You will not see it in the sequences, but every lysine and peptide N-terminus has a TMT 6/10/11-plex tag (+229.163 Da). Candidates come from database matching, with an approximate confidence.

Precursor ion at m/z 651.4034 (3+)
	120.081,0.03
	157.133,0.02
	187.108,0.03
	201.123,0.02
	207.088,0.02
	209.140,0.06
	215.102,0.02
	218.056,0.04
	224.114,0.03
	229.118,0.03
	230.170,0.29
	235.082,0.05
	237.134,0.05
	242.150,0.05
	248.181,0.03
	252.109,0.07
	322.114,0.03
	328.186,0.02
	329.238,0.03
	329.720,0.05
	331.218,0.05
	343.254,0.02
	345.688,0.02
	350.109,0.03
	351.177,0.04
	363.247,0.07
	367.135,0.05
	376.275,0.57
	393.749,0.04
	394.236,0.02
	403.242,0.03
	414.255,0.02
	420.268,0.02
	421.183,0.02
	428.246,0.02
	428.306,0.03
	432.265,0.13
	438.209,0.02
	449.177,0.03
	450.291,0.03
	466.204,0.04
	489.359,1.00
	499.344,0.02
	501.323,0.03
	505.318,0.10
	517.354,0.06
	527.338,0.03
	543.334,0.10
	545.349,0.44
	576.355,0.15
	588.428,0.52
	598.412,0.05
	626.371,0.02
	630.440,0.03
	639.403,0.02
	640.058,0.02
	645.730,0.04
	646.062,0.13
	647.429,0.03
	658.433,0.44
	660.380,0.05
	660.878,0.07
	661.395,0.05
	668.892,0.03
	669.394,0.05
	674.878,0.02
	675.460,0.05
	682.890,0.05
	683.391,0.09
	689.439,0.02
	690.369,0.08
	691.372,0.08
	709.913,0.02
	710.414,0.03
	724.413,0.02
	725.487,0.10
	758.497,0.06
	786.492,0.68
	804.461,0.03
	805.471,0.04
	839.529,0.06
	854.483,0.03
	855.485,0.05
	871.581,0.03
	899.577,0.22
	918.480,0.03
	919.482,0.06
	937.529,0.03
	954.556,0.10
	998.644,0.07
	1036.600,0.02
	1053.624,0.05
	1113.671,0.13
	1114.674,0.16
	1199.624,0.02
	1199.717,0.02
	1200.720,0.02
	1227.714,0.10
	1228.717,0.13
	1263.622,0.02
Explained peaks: [(376.275, "y1"), (489.359, "y2"), (588.428, "y3"), (725.487, "y4"), (363.247, "y4++"), (839.529, "y5"), (420.268, "y5++"), (954.556, "y6"), (1053.624, "y7"), (331.218, "b1"), (432.265, "b2"), (545.349, "b3"), (658.433, "b4"), (786.492, "b5"), (899.577, "b6"), (998.644, "b7"), (1113.671, "b8"), (1227.714, "b9"), (682.890, "b10++"), (937.529, "y6-NH3"), (1036.600, "y7-NH3"), (414.255, "b2-H2O"), (527.338, "b3-H2O"), (517.354, "a3"), (630.440, "a4"), (758.497, "a5"), (871.581, "a6"), (1199.717, "a9"), (645.730, "p-NH3+++"), (187.108, "internal VD-CO"), (209.140, "internal HV-CO"), (215.102, "internal VD"), (224.114, "internal NH-CO"), (237.134, "internal HV"), (242.150, "internal LQ"), (252.109, "internal NH"), (328.186, "internal IVD"), (351.177, "internal NHV"), (367.135, "internal DNH"), (466.204, "internal VDNH"), (230.170, "cleaved tag"), (1114.674, "b8 iso1"), (1200.720, "a9 iso1"), (1228.717, "b9 iso1")]
Candidate peptides:
1) TTLLQIVDNHVIK | almost certain, 99%
Molecular formula: C83[13C]8H156N20[15N]2O24 | Calculated mass: 1951.1872 Da | From protein: Large ribosomal subunit protein uL3m (mRpL3, Q9VXQ0) | Neutral mass: 1951.188 Da
Probably mixed in: VVDM[+15.9949]IDVEDIAEK (3+, m/z 650.69): b2 428.306, y2 505.318, b3 543.334, y3 576.355, y4 689.439, b4 690.369, y5 804.461, b6 918.480

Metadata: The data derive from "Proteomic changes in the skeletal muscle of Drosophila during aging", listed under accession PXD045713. The sample was sourced from Drosophila melanogaster. Recorded for this sample: run type: fraction series; strain: w1118; material: thorax (skeletal muscle), male; mixed conditions: age 1 week and 8 weeks; fraction: 9. The proteins were cleaved with trypsin. Fragmentation: HCD; instrument: Orbitrap Fusion.